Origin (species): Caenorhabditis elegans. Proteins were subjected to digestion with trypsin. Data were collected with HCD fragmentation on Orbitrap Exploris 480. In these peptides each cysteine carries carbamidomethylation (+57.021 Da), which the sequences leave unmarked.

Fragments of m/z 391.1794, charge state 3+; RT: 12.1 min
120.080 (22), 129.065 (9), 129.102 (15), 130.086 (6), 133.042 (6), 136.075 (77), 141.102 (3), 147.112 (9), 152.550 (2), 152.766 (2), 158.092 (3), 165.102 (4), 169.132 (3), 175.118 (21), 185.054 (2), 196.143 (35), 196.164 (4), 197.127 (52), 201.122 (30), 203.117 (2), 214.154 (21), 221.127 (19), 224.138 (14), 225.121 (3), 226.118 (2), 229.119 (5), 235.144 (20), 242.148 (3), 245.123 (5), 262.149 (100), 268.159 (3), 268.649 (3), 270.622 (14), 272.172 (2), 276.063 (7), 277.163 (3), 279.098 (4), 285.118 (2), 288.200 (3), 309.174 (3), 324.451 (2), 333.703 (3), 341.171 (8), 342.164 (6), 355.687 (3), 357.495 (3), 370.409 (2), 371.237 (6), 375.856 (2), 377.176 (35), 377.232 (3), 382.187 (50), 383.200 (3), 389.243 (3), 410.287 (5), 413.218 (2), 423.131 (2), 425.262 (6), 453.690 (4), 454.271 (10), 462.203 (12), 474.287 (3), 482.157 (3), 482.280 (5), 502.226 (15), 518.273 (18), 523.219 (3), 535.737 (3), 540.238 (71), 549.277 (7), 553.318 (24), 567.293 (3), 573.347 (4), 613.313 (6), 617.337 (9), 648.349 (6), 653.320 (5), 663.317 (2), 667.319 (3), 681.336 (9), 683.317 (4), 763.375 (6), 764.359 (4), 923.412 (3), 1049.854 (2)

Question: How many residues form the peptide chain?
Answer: Peptide length = 9 residues.

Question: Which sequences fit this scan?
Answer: TFCDVCNKK
Posterior probability: 99%
Lower-ranked matches: none close

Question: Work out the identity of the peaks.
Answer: 120.080 immonium F | 129.102 y1-H2O | 130.086 y1-NH3 | 133.042 immonium C(cam) | 147.112 y1 | 221.127 a2 | 357.495 y8^3 | 371.237 y3-H2O | 382.187 y6^2 | 389.243 y3 | 453.690 y7-NH3^2 | 462.203 y7^2 | 535.737 y8^2 | 549.277 y4 | 648.349 y5 | 763.375 y6 | 923.412 y7